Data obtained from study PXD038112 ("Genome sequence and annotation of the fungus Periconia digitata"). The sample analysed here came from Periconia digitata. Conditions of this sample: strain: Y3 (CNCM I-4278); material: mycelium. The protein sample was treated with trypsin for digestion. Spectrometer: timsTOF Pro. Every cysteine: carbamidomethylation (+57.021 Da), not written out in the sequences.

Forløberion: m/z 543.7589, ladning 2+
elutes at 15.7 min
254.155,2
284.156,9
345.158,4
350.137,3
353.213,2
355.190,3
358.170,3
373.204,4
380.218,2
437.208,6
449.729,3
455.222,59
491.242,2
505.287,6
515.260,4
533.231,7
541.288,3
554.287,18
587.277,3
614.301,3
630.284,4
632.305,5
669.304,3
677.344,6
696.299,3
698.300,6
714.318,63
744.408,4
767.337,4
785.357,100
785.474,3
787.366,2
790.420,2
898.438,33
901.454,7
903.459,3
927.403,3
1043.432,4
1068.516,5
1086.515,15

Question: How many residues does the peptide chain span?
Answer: The peptide is 10 residues long.

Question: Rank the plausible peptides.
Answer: STLACVPTTH (confidence 0.99)

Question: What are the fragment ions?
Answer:
358.170  y(3)
455.222  y(4)
554.287  y(5)
714.318  y(6)
785.357  y(7)
898.438  y(8)
449.729  y(8)^2
373.204  b(4)
533.231  b(5)
632.305  b(6)
437.208  y(4)-H2O
696.299  y(6)-H2O
767.337  y(7)-H2O
491.242  y(9)-H2O^2
284.156  b(3)-H2O
355.190  b(4)-H2O
614.301  b(6)-H2O
1086.515  precursor
345.158  int LAC